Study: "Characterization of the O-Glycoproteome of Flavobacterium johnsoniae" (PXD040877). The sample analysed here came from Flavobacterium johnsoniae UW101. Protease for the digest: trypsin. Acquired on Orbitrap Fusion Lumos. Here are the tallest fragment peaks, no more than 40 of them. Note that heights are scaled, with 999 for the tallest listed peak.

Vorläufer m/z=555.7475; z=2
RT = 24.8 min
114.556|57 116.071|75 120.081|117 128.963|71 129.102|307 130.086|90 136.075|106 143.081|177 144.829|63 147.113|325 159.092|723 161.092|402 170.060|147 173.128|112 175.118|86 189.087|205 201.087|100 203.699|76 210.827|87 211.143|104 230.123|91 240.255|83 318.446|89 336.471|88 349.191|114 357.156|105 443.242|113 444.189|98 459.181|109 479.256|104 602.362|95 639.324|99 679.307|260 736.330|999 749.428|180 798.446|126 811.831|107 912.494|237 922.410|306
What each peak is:
y1 +K: 147.113
y3 +AM: 349.191
y6 +TND: 679.307
y7 +G: 736.330
y8 +W: 922.410
b2 +TS: 189.087
y1-H2O: 129.102
y1-NH3: 130.086
b3-H2O: 357.156
a2: 161.092
immonium W: 159.092
Top candidate: TSWGTNDAMK [0.99]
Mods: none | Theoretical neutral mass: 1109.4812 Da | Precursor error: -0.6 ppm | Intensity explained: 56% | Cleavages seen: 5 of 9 | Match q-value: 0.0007 | Source protein: Peptidase subfamily M43A (Fjoh_4597, A5FB17) | Protein's organism: Flavobacterium johnsoniae | Neutral mass: 1109.480 Da